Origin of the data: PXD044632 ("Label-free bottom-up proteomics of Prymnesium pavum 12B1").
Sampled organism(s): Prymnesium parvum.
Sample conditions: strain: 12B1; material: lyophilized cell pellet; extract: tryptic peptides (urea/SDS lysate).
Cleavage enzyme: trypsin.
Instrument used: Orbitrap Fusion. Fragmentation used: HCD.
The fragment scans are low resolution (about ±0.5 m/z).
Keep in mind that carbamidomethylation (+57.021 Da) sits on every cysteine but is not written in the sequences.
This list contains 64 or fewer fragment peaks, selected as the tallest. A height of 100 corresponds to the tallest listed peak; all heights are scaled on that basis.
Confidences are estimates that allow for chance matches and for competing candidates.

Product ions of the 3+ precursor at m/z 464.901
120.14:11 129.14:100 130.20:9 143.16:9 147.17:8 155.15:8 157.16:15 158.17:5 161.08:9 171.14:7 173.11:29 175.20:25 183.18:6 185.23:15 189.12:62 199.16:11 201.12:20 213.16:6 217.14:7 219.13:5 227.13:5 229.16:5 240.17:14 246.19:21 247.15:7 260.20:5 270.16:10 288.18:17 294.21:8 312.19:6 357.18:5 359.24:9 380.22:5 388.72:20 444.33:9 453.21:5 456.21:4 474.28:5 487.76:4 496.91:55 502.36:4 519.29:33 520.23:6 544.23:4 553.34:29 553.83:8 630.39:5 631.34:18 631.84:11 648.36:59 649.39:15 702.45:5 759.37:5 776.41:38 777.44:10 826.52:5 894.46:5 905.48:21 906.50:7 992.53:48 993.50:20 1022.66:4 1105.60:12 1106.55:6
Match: MGVLSEKECIAR [very strong, 99%]
Chemical formula: C57H101N17O19S2; Monoisotopic mass: 1391.6901 Da; Share of listed intensity explained: 65%; Bonds covered: 10 of 11; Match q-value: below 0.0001; Source protein: GS catalytic domain-containing protein (AB1Y20_014018, A0AB34II45); Organism: Prymnesium parvum; Measured neutral mass: 1391.681 Da
Annotation: 157.16 y1-H2O | 161.08 a2 | 171.14 b2-H2O | 175.20 y1 | 189.12 b2 | 201.12 b4++ | 229.16 y2-NH3 | 246.19 y2 | 270.16 b3-H2O | 288.18 b3 | 359.24 y3 | 388.72 y6++ | 444.33 y7-H2O++ | 453.21 y7++ | 487.76 y8-H2O++ | 496.91 y8++ | 502.36 y4-NH3 | 519.29 y4 | 520.23 y4 13C | 553.34 y9++ | 630.39 y5-H2O | 631.34 y11++ or y5-NH3 | 648.36 y5 | 649.39 y5 13C | 759.37 y6-NH3 | 776.41 y6 | 777.44 y6 13C | 905.48 y7 | 906.50 y7 13C | 992.53 y8 | 993.50 y8 13C | 1105.60 y9 | 1106.55 y9 13C